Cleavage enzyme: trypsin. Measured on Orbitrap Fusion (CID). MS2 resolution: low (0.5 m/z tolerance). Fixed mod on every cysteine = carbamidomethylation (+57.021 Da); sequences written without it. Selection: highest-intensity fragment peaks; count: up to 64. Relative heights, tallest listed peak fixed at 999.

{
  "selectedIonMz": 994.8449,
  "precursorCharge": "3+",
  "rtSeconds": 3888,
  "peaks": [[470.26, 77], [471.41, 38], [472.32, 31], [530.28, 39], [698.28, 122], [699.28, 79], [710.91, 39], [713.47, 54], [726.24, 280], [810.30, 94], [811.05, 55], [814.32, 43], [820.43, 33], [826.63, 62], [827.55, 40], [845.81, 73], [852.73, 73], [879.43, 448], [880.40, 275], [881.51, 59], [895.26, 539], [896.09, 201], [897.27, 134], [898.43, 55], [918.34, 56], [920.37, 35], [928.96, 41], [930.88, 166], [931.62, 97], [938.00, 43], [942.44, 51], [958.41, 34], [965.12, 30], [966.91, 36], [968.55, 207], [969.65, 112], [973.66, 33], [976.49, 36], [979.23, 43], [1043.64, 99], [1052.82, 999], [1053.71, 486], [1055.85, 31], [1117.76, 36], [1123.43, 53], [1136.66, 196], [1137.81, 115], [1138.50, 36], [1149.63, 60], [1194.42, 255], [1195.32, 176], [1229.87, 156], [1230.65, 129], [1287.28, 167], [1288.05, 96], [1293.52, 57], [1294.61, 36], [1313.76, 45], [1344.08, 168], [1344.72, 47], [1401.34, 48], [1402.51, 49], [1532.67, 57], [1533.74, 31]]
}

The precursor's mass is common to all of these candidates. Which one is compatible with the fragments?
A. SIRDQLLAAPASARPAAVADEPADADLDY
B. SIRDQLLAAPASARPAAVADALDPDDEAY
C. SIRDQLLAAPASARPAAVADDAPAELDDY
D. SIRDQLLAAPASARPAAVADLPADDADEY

A
Count of matched b and y ions: 24 for A, 21 for B, 22 for C and 20 for D.

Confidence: confident
Marked peaks:
mz,ion
713.47,b6
726.24,b14^2+
810.30,b16^2+
826.63,b7
827.55,b7 isotope
879.43,y8
895.26,b18^2+
930.88,b19^2+
968.55,b9
969.65,b9 isotope
1043.64,y21^2+ or b21-18^2+
1052.82,b21^2+
1123.43,y10
1136.66,b11 or b23^2+
1194.42,y11
1195.32,y11 isotope
1229.87,b25^2+
1287.28,b26^2+
1293.52,y12
1313.76,y26^2+
1344.08,b27^2+
1401.34,b28^2+
1532.67,y15
1533.74,y15 isotope